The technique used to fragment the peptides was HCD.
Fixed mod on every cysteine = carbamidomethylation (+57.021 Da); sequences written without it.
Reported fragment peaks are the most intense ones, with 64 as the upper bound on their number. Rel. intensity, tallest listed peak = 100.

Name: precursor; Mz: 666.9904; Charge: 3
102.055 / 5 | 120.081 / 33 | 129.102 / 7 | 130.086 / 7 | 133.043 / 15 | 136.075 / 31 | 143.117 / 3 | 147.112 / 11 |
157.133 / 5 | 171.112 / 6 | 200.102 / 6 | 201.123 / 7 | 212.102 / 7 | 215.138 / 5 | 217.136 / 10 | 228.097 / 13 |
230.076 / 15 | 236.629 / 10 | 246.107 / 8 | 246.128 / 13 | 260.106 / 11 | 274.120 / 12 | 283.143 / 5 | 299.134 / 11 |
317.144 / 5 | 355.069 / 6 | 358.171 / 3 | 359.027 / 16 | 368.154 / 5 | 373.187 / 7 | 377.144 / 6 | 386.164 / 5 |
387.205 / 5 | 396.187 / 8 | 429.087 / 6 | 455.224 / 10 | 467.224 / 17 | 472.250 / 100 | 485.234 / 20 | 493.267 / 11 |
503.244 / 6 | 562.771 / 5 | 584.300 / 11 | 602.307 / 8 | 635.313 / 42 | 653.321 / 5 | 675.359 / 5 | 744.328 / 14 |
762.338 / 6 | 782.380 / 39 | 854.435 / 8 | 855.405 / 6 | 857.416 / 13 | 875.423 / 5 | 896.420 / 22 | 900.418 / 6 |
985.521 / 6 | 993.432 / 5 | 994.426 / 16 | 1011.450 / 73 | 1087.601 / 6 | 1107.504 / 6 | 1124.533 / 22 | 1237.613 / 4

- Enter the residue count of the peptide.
  18 residues.

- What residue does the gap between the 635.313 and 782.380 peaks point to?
  The step is 147.067; phenylalanine (F) has residue mass 147.068 and matches it.

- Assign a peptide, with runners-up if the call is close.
  SGTASVVCLLN[+0.9840]NFYPREA (confidence 95%); or SGTASVVCLLNN[+0.9840]FYPREA (confidence 5%)
The fragments leave the site open.

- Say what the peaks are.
  472.250 (y_4) | 236.629 (y_4(2+)) | 635.313 (y_5) | 782.380 (y_6) | 896.420 (y_7) | 1011.450 (y_8) | 1124.533 (y_9) | 562.771 (y_9(2+)) | 1237.613 (y_10) | 246.107 (b_3) | 317.144 (b_4) | 503.244 (b_6) | 602.307 (b_7) | 762.338 (b_8) | 875.423 (b_9) | 358.171 (y_3-NH3) | 455.224 (y_4-NH3) | 993.432 (y_8-H2O) | 994.426 (y_8-NH3) | 1107.504 (y_9-NH3) | 228.097 (b_3-H2O) | 299.134 (b_4-H2O) | 386.164 (b_5-H2O) | 485.234 (b_6-H2O) | 584.300 (b_7-H2O) | 744.328 (b_8-H2O) | 857.416 (b_9-H2O) | 230.076 (int N[+0.9840]N) | 246.128 (int CL-CO) | 260.106 (int VC) | 274.120 (int CL) | 373.187 (int VCL) | 377.144 (int N[+0.9840]NF) | 387.205 (int CLL) | 102.055 (E immonium) | 120.081 (F immonium) | 133.043 (C(cam) immonium) | 136.075 (Y immonium)

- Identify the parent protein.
  Immunoglobulin kappa constant (IGKC, P01834), residues 20 to 37 (other genes whose proteins hold it: 1).